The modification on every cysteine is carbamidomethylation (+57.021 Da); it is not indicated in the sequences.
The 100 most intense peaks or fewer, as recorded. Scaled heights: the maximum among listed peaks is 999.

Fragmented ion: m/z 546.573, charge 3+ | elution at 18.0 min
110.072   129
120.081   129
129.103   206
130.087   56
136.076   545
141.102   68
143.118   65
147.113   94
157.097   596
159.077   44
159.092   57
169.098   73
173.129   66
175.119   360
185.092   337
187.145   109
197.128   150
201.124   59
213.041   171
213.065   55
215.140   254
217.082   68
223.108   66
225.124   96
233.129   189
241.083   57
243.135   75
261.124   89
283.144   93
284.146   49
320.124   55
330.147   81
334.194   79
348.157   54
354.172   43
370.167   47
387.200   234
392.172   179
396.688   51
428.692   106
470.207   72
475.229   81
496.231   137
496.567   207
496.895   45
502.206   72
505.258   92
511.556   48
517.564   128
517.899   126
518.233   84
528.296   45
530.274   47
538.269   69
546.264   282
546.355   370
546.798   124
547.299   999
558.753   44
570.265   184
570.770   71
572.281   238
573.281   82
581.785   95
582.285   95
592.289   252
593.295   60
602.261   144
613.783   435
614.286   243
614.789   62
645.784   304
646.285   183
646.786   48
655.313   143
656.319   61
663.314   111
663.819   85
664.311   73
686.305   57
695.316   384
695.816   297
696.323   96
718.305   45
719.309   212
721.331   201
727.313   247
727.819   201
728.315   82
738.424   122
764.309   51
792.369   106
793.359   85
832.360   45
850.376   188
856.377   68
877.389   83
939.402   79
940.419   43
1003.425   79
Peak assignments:
175.119  y1 +R
387.200  y3 +PD
572.281  y5 +GQ
719.309  y6 +M[Oxidation]
856.377  y7 +H
428.692  y7²⁺
502.206  y8²⁺ +M[Oxidation]
558.753  y9²⁺ +L
602.261  y10²⁺ +S
645.784  y11²⁺ +S
727.313  y12²⁺ +Y
517.564  y13³⁺ +P
185.092  b2 +SP
348.157  b3 +Y
470.207  y8-CH4SO²⁺
570.265  y10-CH4SO²⁺
613.783  y11-CH4SO²⁺
695.316  y12-CH4SO²⁺
718.305  y12-H2O²⁺
330.147  b3-H2O
157.097  a2
110.072  Imm-H
136.076  Imm-Y
517.899  y13³⁺ isotope
518.233  y13³⁺ 2nd isotope
570.770  y10-CH4SO²⁺ isotope
573.281  y5 isotope
614.286  y11-CH4SO²⁺ isotope
614.789  y11-CH4SO²⁺ 2nd isotope
646.285  y11²⁺ isotope
646.786  y11²⁺ 2nd isotope
695.816  y12-CH4SO²⁺ isotope
696.323  y12-CH4SO²⁺ 2nd isotope
727.819  y12²⁺ isotope
728.315  y12²⁺ 2nd isotope
Match: SPYSSLM[Oxidation]HM[Oxidation]GQPDR
Estimated probability: 99%
Elemental formula: C67H104N20O24S2
Monoisotopic mass: 1636.6974 Da
Intensity explained: 47%
Bonds covered: 11 of 13

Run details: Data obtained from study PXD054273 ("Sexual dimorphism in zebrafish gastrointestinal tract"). Material from Danio rerio was analysed. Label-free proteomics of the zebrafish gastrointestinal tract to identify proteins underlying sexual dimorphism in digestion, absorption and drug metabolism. Protein digestion was performed with trypsin. Instrument = Q Exactive HF; fragmentation = HCD.